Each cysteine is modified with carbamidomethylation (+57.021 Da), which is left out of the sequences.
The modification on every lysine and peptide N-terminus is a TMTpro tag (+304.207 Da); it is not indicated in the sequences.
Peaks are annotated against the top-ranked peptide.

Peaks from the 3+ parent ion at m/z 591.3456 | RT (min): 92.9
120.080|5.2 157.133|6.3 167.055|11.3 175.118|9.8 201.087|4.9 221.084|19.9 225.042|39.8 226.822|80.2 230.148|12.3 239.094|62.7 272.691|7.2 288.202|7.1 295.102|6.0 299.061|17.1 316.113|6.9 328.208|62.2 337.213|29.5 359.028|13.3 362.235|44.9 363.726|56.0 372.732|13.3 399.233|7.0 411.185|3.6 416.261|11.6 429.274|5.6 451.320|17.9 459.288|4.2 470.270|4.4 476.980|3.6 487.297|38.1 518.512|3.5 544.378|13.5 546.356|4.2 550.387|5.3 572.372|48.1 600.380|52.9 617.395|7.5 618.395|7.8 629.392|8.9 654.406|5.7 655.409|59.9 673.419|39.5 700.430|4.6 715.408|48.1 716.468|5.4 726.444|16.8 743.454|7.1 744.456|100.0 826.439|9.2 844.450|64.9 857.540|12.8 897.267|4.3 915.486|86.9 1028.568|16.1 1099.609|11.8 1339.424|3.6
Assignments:
b5	744.46
y8	915.49
y7	844.45
b4-H2O	655.41
y5	600.38
b3	572.37
y6	715.41
b1	362.24
b4	673.42
y4	487.30
b5-H2O	726.44
y9	1028.57
a3	544.38
b6	857.54
y10	1099.61
y3	416.26
y1	175.12
y7-H2O	826.44
y2	288.20
y3-NH3	399.23
int. AED	316.11
int. AE	201.09
y4-NH3	470.27
b2	459.29
Possible sequences:
1. GPITALAEDLAQLR (99%)
Chemical formula: C72[13C]7H135N19[15N]2O24
Calculated mass: 1771.0164 Da
Precursor error: -0.8 ppm
Measured neutral mass: 1771.015 Da
Residues whose order the peaks leave open: none

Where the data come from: Proteins were subjected to digestion with trypsin. Tandem mass spectra were obtained on Orbitrap Fusion Lumos.